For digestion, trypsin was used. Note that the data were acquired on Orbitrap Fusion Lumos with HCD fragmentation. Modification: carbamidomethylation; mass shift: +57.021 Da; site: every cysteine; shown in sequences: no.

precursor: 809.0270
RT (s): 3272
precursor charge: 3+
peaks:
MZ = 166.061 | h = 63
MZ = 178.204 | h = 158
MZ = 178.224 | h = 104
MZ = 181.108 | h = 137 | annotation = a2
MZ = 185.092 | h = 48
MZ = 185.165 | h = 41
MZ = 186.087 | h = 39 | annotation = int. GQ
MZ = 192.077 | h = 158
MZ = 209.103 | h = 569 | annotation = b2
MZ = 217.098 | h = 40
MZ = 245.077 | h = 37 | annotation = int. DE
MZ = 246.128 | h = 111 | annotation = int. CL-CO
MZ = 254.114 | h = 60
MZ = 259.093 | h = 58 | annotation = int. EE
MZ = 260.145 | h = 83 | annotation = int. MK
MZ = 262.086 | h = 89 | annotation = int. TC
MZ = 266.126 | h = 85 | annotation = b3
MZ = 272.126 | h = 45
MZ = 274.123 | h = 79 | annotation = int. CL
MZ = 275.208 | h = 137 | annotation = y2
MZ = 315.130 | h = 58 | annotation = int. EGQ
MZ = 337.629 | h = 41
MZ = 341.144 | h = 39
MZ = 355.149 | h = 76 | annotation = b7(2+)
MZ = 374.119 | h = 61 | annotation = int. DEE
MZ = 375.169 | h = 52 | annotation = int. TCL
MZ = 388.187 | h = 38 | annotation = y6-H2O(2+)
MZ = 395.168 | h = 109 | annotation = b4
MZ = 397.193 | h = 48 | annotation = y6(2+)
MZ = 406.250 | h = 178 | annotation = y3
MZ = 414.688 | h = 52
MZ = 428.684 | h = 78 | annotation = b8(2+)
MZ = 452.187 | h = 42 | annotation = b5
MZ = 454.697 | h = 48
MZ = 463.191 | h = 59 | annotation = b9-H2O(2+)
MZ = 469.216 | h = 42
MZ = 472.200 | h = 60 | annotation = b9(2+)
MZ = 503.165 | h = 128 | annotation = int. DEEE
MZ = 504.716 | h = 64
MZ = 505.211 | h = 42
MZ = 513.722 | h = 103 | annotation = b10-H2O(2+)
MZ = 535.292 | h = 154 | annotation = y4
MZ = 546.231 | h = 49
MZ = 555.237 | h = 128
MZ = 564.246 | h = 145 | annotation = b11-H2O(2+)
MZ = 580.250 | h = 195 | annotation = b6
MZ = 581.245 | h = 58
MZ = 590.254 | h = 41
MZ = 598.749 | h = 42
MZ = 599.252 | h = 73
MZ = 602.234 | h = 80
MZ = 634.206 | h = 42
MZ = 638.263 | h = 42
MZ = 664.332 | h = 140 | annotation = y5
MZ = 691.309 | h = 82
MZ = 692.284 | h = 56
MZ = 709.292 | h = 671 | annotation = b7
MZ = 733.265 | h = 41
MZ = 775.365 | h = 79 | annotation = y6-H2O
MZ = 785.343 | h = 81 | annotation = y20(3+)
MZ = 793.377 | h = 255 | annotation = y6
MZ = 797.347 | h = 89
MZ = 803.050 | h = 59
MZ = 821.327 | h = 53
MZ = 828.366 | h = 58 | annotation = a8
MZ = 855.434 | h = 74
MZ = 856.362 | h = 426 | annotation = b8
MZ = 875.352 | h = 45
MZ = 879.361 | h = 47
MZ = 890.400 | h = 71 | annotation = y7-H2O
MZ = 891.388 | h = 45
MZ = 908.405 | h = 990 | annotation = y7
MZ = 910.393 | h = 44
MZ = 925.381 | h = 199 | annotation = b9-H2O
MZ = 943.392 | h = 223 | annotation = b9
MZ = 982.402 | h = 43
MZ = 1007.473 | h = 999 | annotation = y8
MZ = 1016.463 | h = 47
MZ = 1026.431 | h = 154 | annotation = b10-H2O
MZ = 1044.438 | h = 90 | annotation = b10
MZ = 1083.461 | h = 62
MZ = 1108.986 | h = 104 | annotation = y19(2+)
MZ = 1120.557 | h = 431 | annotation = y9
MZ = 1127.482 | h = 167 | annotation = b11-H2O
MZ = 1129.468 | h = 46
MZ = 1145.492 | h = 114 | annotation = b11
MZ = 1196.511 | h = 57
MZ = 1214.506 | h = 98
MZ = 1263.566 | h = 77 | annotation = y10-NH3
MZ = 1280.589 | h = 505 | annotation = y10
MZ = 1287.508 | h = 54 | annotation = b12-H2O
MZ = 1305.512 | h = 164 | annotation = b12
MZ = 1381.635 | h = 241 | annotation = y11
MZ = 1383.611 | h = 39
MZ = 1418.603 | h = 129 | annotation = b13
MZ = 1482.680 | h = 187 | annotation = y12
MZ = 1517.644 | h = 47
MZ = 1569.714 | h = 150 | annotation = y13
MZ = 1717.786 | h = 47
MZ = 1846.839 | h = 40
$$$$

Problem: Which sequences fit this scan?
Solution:
1) AHGEGQEFSTTCLVDEEEMKK - confident